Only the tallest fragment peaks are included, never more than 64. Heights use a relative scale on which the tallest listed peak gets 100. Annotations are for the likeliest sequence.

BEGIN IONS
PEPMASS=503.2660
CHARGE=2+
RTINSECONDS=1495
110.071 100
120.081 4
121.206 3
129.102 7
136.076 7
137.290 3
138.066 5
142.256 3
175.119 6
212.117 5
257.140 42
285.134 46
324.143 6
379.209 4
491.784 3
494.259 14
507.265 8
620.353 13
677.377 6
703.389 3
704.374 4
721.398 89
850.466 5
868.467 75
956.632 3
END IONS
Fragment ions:
| m/z | ion |
|---|---|
| 175.12 | y1 |
| 379.21 | y3 |
| 507.27 | y4 |
| 620.35 | y5 |
| 721.40 | y6 |
| 868.47 | y7 |
| 285.13 | b2 |
| 703.39 | y6-H2O |
| 704.37 | y6-NH3 |
| 257.14 | a2 |
| 494.26 | precursor-H2O^2+ |
| 110.07 | H immonium |
| 120.08 | F immonium |
Peptide candidates:
1) HFTIQGFR | 0.99
PTMs: none
Elemental formula: C47H68N14O11
Calculated mass: 1004.5192 Da
Precursor mass error: -1.7 ppm
Matched intensity: 88%
Backbone bonds with an ion: 6 of 7
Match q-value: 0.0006
Observed mass: 1004.517 Da

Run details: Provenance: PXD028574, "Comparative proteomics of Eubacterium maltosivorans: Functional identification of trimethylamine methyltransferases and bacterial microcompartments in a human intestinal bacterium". The specimen is from Eubacterium maltosivorans. Protease for the digest: trypsin. Note that the data were acquired on Orbitrap Exploris 480 with HCD fragmentation.